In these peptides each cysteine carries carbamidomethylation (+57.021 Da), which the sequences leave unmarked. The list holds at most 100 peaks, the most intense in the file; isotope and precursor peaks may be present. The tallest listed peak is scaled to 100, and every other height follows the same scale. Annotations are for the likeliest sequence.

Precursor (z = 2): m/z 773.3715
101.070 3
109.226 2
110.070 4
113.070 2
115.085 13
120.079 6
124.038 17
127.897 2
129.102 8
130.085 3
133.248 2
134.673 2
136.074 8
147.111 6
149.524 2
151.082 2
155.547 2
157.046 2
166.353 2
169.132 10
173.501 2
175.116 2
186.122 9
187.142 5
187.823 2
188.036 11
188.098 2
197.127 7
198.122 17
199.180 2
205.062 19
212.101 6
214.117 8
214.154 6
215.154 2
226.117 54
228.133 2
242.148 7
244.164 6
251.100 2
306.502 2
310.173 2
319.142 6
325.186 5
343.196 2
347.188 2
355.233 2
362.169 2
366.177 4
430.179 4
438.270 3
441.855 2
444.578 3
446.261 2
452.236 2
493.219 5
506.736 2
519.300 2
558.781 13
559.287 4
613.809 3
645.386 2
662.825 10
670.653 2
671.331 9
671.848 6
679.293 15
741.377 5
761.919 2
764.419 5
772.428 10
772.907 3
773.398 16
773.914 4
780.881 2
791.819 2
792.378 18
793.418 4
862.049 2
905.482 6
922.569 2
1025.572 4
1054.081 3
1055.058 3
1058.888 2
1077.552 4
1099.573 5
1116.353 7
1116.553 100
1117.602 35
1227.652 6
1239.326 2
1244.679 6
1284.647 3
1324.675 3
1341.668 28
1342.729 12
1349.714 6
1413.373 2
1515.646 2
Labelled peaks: 175.116 y1 +R; 493.219 y4 +SAC; 679.293 y5 +W; 792.378 y6 +I; 1116.553 y9 +PNI; 558.781 y9++; 1341.668 y11 +PQ; 671.331 y11++; 205.062 b2 +GM[+15.9949]; 430.179 b4 +PQ; 613.809 y10-H2O++; 662.825 y11-NH3++; 366.177 b4-CH4SO; 325.186 int PNI; 438.270 int PNII; 101.070 Q immonium; 559.287 y9++ iso1
Peptide: GM[+15.9949]PQPNIIWSACR (prob. 99%)
Modified residues: oxidation on M2; Share of listed intensity explained: 35%; Protein match: Platelet-derived growth factor receptor beta (PDGFRB, P09619); Measured neutral mass: 1544.728 Da; Order taken from the database: G1-M2, P3-Q4, P5-I7, S10-C12

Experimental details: The material is from Homo sapiens. Cleaved with trypsin. Peptide fragmentation: HCD.